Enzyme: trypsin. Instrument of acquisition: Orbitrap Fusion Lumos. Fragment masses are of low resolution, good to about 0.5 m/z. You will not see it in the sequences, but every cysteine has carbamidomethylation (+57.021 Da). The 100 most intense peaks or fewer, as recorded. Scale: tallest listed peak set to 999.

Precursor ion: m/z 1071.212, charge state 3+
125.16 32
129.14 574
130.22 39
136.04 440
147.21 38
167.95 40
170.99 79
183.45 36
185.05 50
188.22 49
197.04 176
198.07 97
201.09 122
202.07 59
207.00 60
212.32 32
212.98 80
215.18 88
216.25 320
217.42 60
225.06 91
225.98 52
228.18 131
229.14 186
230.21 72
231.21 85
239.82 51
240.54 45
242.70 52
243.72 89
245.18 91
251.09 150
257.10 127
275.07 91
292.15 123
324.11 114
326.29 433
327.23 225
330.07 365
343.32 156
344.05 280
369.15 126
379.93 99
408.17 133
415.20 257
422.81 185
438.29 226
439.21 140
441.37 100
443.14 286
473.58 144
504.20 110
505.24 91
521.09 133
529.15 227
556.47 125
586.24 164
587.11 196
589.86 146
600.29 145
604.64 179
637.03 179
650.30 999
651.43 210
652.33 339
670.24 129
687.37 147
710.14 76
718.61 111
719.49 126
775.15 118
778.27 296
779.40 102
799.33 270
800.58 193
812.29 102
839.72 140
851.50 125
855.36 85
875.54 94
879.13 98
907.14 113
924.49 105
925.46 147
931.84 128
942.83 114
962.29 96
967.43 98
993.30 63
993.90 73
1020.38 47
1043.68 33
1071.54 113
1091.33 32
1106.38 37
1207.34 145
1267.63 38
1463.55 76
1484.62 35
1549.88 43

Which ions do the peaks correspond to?
y2 +QK 275.07
y5 +PDY 650.30
y6 +K 778.27
y8 +NT 993.30
y9 +L 1106.38
y21++ 1207.34
y27++ 1549.88
b2 +IT 215.18
b3 +E 344.05
b4 +V 443.14
b6 +KV 670.24
b7 +E 799.33
b14++ 775.15
y2-H2O 257.10
b2-H2O 197.04
b6-H2O 652.33
a4 415.20
imm(Y) 136.04
y5 M+1 651.43
y6 M+1 779.40

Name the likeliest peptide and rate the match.
ITEVKVEPMTYLGSSQNEVLNTKPDYQK (0.99)

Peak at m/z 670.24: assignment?
The signal at m/z 670.24 corresponds to b6, namely the first 6 residues (ITEVKV), charge 1+.

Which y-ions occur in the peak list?
y2, y5, y6, y8, y9, y21 and y27.

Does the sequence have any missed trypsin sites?
Uncut after K5; total 1.